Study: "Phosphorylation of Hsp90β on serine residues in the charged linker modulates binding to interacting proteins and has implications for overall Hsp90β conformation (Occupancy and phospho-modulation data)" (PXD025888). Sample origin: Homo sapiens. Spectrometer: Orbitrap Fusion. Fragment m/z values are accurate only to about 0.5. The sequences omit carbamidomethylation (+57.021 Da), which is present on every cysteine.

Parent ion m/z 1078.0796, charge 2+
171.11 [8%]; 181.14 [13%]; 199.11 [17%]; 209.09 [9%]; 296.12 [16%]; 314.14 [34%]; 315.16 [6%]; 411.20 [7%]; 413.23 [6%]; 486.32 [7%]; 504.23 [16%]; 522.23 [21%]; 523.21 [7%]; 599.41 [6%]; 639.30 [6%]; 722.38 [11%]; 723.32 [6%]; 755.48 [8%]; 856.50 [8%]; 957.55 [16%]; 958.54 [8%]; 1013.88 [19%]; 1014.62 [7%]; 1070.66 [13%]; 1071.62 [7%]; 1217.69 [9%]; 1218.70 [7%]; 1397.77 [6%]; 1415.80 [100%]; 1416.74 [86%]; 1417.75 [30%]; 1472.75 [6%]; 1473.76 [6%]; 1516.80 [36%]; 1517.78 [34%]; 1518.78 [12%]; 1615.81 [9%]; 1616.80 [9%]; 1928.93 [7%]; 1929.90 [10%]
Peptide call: EPPTDVTPTFLTTGVLSTLR[Label:13C(6)15N(4)], confident, 99%
Elemental formula: C90[13C]6H157N19[15N]4O32; Theoretical neutral mass: 2154.1448 Da; Mass error: -0.1 ppm; Intensity explained: 75%; Source protein: GMP synthase [glutamine-hydrolyzing] (GMPS, P49915); Protein positions: 570-589; Taxon: Homo sapiens; Precursor neutral mass: 2154.145 Da; Residues the ladder does not order: P3-D5, P8-T9, G14-V15, S17-R20
Peak labels: 1415.80 [y13], 1416.74 [y13 isotope], 1516.80 [y14], 1517.78 [y14 isotope], 522.23 [b5-H2O], 1013.88 [y19++], 199.11 [a2], 296.12 [a3], 957.55 [y9], 1070.66 [y10], 722.38 [b7-H2O], 1929.90 [y18 isotope], 209.09 [b2-H2O], 1615.81 [y15], 1616.80 [y15 isotope], 1217.69 [y11], 856.50 [y8], 958.54 [y9 isotope], 755.48 [y7], 1071.62 [y10 isotope], 486.32 [y4], 1928.93 [y18], 1218.70 [y11 isotope], 1397.77 [y13-H2O], 599.41 [y5], 639.30 [b6]